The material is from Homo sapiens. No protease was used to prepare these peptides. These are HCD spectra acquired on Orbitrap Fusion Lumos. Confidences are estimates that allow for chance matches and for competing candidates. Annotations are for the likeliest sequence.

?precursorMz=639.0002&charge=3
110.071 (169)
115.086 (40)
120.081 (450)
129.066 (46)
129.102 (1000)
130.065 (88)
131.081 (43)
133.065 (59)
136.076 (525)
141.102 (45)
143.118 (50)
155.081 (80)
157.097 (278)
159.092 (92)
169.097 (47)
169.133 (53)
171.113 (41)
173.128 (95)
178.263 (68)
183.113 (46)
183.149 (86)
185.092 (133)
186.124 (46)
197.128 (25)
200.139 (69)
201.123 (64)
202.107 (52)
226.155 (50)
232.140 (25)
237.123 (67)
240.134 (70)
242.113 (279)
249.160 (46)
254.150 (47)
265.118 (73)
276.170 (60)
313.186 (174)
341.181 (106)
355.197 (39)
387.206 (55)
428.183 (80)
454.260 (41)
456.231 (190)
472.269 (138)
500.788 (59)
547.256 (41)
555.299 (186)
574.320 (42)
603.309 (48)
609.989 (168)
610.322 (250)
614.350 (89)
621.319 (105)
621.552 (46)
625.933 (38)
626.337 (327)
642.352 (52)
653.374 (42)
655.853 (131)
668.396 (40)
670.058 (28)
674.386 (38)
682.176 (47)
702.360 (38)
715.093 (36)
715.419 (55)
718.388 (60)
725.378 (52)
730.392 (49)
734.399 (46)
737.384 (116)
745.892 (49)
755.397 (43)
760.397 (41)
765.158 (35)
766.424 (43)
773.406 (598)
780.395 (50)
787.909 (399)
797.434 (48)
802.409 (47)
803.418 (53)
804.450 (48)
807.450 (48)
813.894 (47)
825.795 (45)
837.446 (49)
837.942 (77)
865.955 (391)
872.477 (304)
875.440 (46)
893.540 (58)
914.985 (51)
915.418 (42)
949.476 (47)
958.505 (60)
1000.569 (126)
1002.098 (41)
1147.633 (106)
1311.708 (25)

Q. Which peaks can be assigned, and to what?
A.
y2	232.140
y4	456.231
y5	555.299
y6	626.337
y7	773.406
y7^2	387.206
y8	872.477
y9	1000.569
y9^2	500.788
y10	1147.633
y10^2	574.320
y11^2	655.853
y12^2	737.384
y13^2	787.909
y14^2	837.446
y15^2	865.955
y16^3	609.989
b2	185.092
b3	242.113
b4	341.181
b8	915.418
y7-18	755.397
a2	157.097
a4	313.186
internal AV-28	143.118
internal PG	155.081
internal AV	171.113
internal VT-28	173.128
internal VT-18	183.113
internal VT	201.123
internal TY-28	237.123
internal PGV	254.150
internal TY	265.118
internal FK	276.170
internal PGVT	355.197
internal TYY	428.183
H immonium	110.071
F immonium	120.081
Y immonium	136.076
y16^3 iso1	610.322
y14^2 iso1	837.942

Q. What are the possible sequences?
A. {"SPGVTYYFKVFAVSHGR": "99%"}